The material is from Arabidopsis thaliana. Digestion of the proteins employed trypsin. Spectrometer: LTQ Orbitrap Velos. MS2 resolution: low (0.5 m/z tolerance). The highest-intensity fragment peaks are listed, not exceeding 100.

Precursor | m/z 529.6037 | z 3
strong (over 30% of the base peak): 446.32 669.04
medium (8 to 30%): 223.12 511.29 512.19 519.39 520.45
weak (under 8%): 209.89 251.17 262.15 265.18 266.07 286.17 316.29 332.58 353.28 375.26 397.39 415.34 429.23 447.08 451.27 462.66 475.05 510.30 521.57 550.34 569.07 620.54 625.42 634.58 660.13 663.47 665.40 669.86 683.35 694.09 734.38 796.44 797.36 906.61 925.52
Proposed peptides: {"SYPSRN(+0.98)FALVEFR": "90%"}
Modifications: deamidation on N6; Formula: C73H107N19O21; Error: +0.2 ppm; Explained intensity: 69%; Neutral mass: 1585.789 Da; Order not fixed by the main ion series: S1-Y2, S4-A8, E11-R13
Marked peaks: {"223.12": "a2", "251.17": "b2", "446.32": "y11+++", "451.27": "y3", "462.66": "b8++", "510.30": "b9-H2O++", "519.39": "b9++", "550.34": "y4", "569.07": "b10++", "620.54": "y10++", "660.13": "y11-H2O++", "669.04": "y11++"}